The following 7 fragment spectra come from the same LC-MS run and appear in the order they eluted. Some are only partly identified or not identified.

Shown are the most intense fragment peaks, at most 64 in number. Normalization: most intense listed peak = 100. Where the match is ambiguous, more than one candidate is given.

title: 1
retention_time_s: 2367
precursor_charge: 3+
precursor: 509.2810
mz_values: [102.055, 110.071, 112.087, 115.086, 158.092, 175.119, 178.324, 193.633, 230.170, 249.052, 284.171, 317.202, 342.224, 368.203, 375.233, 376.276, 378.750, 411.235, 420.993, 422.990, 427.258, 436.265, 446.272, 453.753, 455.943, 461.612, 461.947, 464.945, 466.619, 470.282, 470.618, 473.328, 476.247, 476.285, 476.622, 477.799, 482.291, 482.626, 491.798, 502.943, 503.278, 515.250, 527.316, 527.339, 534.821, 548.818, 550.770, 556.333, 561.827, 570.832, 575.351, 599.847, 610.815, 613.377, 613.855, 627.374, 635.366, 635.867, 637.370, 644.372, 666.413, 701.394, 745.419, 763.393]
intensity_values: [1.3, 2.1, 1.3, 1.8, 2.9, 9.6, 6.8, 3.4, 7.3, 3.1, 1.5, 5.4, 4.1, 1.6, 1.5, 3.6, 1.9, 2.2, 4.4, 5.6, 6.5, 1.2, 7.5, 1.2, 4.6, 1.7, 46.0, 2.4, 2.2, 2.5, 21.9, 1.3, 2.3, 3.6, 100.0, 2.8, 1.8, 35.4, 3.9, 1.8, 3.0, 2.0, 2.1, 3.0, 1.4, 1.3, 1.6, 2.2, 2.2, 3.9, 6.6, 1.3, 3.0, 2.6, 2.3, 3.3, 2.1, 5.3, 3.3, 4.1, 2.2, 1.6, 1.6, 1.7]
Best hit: (tmt)-SPLRTS(ph)LSSLR
Chance of being right: 90%
Close rivals: (tmt)-SPLRT(ph)SLSSLR (prob. 5%)
Mods: a TMT 6/10/11-plex tag on the N-terminus and phosphorylation on S6
Intensity explained: 46%
Source protein: Junctophilin-2 (Jph2, Q9ET78)
Ion assignments, taking the likeliest candidate: immonium R-NH3 = 112.087, y1-NH3 = 158.092, y1 = 175.119, tag ion = 230.170, b1 = 317.202, b4++ = 342.224, y3 = 375.233, b6-H3PO4++ = 427.258, b6++ = 476.247, precursor-H3PO4+++ = 476.622, precursor-H2O+++ = 503.278, b8-H3PO4++ = 527.316, b3 = 527.339, y10-H3PO4++ = 556.333, b9-H3PO4++ = 570.832, y5 = 575.351, b9-H2O++ = 610.815, b10-H3PO4++ = 627.374, y6-H3PO4 = 644.372, b4-NH3 = 666.413, y7-H3PO4 = 745.419

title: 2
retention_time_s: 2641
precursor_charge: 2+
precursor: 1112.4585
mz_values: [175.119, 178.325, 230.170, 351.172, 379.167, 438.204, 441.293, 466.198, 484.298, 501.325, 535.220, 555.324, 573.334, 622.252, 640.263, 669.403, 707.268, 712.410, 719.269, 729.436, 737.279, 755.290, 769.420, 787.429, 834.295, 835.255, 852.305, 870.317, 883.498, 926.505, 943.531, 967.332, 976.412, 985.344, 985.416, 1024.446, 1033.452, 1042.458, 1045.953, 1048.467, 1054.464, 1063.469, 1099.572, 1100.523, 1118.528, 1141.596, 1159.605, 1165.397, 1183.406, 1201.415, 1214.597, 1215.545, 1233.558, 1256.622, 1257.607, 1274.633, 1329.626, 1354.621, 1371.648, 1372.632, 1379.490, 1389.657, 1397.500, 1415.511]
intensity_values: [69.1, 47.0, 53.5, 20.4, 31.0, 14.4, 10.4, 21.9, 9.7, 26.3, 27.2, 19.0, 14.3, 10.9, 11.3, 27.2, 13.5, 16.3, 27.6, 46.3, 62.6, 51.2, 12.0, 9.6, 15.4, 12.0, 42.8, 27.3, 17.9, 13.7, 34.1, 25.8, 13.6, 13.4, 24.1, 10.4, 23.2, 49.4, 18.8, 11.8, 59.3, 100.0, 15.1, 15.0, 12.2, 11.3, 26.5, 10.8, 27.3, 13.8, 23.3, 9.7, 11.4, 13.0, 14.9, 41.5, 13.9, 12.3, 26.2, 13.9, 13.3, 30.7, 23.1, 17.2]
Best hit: (tmt)-C(mmts)SSS(ph)DDDTDVDVEGLRR
Chance of being right: 35%
Close rivals: (tmt)-C(mmts)SS(ph)SDDDTDVDVEGLRR (prob. 35%); (tmt)-C(mmts)SSSDDDT(ph)DVDVEGLRR (prob. 20%)
Source protein: Pre-B-cell leukemia transcription factor-interacting protein 1 (Pbxip1, Q3TVI8)
Ion assignments, taking the likeliest candidate: y1 = 175.119, tag ion = 230.170, a1 = 351.172, b1 = 379.167, a2 = 438.204, b2 = 466.198, y4-NH3 = 484.298, y4 = 501.325, b3-H2O = 535.220, b4-H3PO4 = 622.252, y6-NH3 = 712.410, y6 = 729.436, b5-H3PO4 = 737.279, b5 = 835.255, b6-H3PO4 = 852.305, y8-NH3 = 926.505, y8 = 943.531, b7-H3PO4 = 967.332, b16-H3PO4++ = 976.412, precursor-H3PO4++ = 1063.469, y10-H2O = 1141.596, y10 = 1159.605, b9-H3PO4 = 1183.406, y11-H2O = 1256.622, y11-NH3 = 1257.607, y11 = 1274.633, y12-H2O = 1371.648, y12-NH3 = 1372.632, y12 = 1389.657, b11-H3PO4 = 1397.500

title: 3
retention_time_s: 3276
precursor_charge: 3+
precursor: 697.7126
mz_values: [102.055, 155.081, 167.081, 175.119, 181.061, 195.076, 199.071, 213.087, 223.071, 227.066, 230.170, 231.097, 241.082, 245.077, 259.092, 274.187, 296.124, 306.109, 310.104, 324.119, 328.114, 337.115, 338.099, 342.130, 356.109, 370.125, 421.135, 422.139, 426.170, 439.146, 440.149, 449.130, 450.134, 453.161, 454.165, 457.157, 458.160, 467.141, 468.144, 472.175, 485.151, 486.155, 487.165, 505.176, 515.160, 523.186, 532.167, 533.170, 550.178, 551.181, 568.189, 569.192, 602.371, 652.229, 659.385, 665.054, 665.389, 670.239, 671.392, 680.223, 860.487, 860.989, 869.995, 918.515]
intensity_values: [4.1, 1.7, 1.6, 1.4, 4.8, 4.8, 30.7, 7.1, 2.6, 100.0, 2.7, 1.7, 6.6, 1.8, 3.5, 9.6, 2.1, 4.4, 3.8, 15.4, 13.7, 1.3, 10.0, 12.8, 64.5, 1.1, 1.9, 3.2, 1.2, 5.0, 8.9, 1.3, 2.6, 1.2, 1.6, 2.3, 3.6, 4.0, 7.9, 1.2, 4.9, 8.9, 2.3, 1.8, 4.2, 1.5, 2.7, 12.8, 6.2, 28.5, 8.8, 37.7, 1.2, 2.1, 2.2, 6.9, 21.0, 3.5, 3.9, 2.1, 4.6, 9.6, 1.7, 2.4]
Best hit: (tmt)-ASTIFLSK(tmt)SQT(ph)DVR
Chance of being right: 25%
Close rivals: (tmt)-ASTIFLSK(tmt)S(ph)QTDVR (prob. 20%); (tmt)-ASTIFLS(ph)K(tmt)SQTDVR (prob. 15%)
Ion assignments, taking the likeliest candidate: y1 = 175.119, tag ion = 230.170, y2 = 274.187, b4 = 602.371, precursor-H3PO4+++ = 665.054, b12-H3PO4++ = 860.487

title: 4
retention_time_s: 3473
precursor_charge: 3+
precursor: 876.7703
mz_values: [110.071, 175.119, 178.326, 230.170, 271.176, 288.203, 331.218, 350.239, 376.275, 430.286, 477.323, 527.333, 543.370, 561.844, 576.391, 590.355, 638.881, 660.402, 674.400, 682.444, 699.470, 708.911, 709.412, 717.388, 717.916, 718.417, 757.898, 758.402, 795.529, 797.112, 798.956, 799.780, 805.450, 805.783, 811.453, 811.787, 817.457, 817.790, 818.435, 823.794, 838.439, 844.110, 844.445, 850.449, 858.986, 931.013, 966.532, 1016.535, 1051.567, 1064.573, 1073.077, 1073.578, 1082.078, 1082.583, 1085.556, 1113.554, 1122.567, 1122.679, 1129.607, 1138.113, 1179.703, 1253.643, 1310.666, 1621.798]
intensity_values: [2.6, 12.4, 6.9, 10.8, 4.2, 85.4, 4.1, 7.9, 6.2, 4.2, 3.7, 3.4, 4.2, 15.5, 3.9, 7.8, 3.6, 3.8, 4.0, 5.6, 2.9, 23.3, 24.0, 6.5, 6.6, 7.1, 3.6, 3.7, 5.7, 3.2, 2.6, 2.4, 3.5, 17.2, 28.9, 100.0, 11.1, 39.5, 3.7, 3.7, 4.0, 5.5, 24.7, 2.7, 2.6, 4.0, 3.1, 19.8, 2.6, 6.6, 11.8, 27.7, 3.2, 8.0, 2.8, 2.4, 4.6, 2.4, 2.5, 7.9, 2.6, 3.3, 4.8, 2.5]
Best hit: (tmt)-TVIRLPSGS(ph)GPAS(ph)PTTGSAVDIR
Chance of being right: 90%
Close rivals: (tmt)-TVIRLPS(ph)GSGPAS(ph)PTTGSAVDIR (prob. 5%)
Mods: a TMT 6/10/11-plex tag on the N-terminus, phosphorylation on S9 and phosphorylation on S13
Intensity explained: 36%
Source protein: AHNAK nucleoprotein (Ahnak, E9Q616)
Ion assignments, taking the likeliest candidate: y1 = 175.119, tag ion = 230.170, y2-NH3 = 271.176, y2 = 288.203, b1 = 331.218, b4++ = 350.239, b2 = 430.286, b8++ = 527.333, b3 = 543.370, b9-H3PO4++ = 561.844, b10-H3PO4++ = 590.355, b11-H3PO4++ = 638.881, b12-H3PO4++ = 674.400, b4-NH3 = 682.444, b4 = 699.470, y7 = 717.388, b13-H3PO4++ = 757.898, b13-H3PO4++ M+1 = 758.402, b5-NH3 = 795.529, y8 = 818.435, precursor-H3PO4+++ = 844.110, y10 = 1016.535, y11-H3PO4 = 1085.556, b9-H3PO4 = 1122.679, b10-H3PO4 = 1179.703, y13-H3PO4 = 1253.643, y14-H3PO4 = 1310.666

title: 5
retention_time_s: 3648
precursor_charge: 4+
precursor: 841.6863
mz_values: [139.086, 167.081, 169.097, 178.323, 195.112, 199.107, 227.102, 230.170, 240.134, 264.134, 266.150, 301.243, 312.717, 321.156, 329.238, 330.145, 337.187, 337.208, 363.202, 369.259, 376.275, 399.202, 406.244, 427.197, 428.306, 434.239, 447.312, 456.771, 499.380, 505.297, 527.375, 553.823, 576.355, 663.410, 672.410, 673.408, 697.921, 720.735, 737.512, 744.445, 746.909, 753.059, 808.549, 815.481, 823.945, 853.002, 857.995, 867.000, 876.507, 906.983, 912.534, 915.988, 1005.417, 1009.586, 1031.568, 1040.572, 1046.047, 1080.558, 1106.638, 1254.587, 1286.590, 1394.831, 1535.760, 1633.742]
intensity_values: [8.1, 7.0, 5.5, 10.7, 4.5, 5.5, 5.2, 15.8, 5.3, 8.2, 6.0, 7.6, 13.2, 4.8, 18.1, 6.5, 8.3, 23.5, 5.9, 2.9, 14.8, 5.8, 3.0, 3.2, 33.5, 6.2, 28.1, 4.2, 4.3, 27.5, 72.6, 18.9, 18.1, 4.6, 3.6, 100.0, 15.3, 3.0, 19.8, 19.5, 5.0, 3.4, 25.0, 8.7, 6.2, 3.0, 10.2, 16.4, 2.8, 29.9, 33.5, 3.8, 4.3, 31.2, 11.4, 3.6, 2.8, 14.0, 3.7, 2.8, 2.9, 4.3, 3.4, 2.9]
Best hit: (tmt)-VVVPIAPTYRS(ph)PGPSPYS(ph)PPPAAPEAK(tmt)
Chance of being right: 80%
Close rivals: (tmt)-VVVPIAPTYRS(ph)PGPS(ph)PYSPPPAAPEAK(tmt) (prob. 10%)
Source protein: Proline-rich protein 33 (Prr33, Q8C494)
Ion assignments, taking the likeliest candidate: int(AP) = 169.097, int(PP) = 195.112, int(PT) = 199.107, int(PE) = 227.102, tag ion = 230.170, int(PAA) = 240.134, int(PPA) = 266.150, a1 = 301.243, b1 = 329.238, int(PPAA) = 337.187, y4++ = 337.208, int(PPPA) = 363.202, y1 = 376.275, b2 = 428.306, int(PPPAA) = 434.239, y2 = 447.312, y7++ = 456.771, a3 = 499.380, y8++ = 505.297, b3 = 527.375, y9++ = 553.823, y3 = 576.355, b10++ = 663.410, y4 = 673.408, b11-H3PO4++ = 697.921, b5 = 737.512, y5 = 744.445, b11++ = 746.909, b6 = 808.549, y6 = 815.481, b13++ = 823.945, b15-H3PO4++ = 867.000, b15-H2O++ = 906.983, y7 = 912.534, b15++ = 915.988, y8 = 1009.586, b17++ = 1046.047, b18-H3PO4++ = 1080.558, y9 = 1106.638, b11-H3PO4 = 1394.831

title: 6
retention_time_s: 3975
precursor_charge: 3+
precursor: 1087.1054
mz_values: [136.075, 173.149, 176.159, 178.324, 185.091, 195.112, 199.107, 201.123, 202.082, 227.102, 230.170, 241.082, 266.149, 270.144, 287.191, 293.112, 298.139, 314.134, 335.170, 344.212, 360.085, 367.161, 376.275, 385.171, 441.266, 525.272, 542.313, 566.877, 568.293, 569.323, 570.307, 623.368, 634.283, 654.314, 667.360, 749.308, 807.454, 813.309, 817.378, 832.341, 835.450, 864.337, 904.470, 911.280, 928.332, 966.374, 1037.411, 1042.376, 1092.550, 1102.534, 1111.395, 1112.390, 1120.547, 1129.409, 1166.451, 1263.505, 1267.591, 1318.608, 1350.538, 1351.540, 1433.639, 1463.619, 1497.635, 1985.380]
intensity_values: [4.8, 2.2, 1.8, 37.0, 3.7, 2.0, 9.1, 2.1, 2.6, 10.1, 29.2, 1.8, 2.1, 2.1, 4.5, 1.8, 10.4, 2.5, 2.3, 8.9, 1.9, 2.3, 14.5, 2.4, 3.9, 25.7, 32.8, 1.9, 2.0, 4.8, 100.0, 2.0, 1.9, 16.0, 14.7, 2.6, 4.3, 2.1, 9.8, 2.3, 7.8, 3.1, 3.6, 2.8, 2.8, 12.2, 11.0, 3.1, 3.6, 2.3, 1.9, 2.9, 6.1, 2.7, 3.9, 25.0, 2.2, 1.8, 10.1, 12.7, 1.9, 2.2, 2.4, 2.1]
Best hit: (tmt)-GGPEPPAS(ph)SEM(ox)DDNSLSPEAC(mmts)YEC(mmts)K(tmt)
Chance of being right: 55%
Close rivals: (tmt)-GGPEPPASS(ph)EM(ox)DDNSLSPEAC(mmts)YEC(mmts)K(tmt) (prob. 45%)
Source protein: Fibrillin-1 (Fbn1, Q61554)
Ion assignments, taking the likeliest candidate: immonium Y = 136.075, int(SP) = 185.091, int(PP) = 195.112, int(PE-CO) = 199.107, int(SL) = 201.123, int(NS) = 202.082, int(PE) = 227.102, tag ion = 230.170, int(PPA) = 266.149, b1 = 287.191, int(YE) = 293.112, int(PEA) = 298.139, int(SPE) = 314.134, b2 = 344.212, y1 = 376.275, int(SPEA) = 385.171, b3 = 441.266, y2 = 525.272, a4 = 542.313, b4 = 570.307, y3 = 654.314, b5 = 667.360, a7 = 807.454, y4 = 817.378, b7 = 835.450, b8-H3PO4 = 904.470, y5 = 966.374, y6 = 1037.411, b10-H3PO4 = 1120.547, y7 = 1166.451, y8 = 1263.505, b11-H3PO4 = 1267.591, y9 = 1350.538, y9 M+1 = 1351.540, y10 = 1463.619, b13-H3PO4 = 1497.635

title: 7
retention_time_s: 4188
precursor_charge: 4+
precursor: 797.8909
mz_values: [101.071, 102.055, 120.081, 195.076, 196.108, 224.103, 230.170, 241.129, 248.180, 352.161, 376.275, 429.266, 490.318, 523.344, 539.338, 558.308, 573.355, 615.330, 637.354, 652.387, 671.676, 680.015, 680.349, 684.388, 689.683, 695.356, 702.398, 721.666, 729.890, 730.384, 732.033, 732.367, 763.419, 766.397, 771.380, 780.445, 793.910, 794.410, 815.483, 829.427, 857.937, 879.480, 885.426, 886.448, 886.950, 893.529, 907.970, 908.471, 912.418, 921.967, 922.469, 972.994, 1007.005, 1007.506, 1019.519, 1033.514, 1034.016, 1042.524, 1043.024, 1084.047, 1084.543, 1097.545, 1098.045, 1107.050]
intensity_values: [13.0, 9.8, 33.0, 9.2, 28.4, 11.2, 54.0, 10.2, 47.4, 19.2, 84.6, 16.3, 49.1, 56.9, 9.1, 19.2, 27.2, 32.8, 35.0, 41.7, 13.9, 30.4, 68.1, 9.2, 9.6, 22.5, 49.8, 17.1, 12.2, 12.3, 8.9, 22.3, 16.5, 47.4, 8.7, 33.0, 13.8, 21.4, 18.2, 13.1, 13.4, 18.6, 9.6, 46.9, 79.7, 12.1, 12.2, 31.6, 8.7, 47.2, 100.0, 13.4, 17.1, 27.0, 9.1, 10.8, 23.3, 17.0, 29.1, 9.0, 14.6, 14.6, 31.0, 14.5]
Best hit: (tmt)-ELEEISERLEEAGGATS(ph)AQIEM(ox)NK(tmt)
Chance of being right: 75%
Close rivals: (tmt)-ELEEISERLEEAGGAT(ph)SAQIEM(ox)NK(tmt) (prob. 20%)
Ion assignments, taking the likeliest candidate: immonium Q = 101.071, immonium E = 102.055, tag ion = 230.170, y1 = 376.275, y2 = 490.318, y3-CH4SO = 573.355, y3 = 637.354, y4-CH4SO = 702.398, b4 = 730.384, y4 = 766.397, b11++ = 793.910, b11++ M+1 = 794.410, y5-CH4SO = 815.483, b12++ = 829.427, b13++ = 857.937, y5 = 879.480, b14++ = 886.448, b14++ M+1 = 886.950, b15++ = 921.967, b15++ M+1 = 922.469, b17-H3PO4++ = 1007.005, b17-H3PO4++ M+1 = 1007.506, b18-H3PO4++ = 1042.524, b18-H3PO4++ M+1 = 1043.024

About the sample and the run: Origin (species): Mus musculus. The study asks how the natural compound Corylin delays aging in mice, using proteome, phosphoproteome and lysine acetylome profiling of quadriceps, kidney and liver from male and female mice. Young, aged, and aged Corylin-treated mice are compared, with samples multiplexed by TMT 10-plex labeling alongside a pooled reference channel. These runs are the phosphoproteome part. Sample conditions: strain: C57BL/6J; material: quadriceps muscle; extract: TiO2 phosphopeptide enrichment (acetyl-lysine flow-through); sex: female; mixed groups: young, aged, aged + Corylin, pooled reference. Digestion of the proteins employed trypsin. The measurements were made on Orbitrap Fusion Lumos.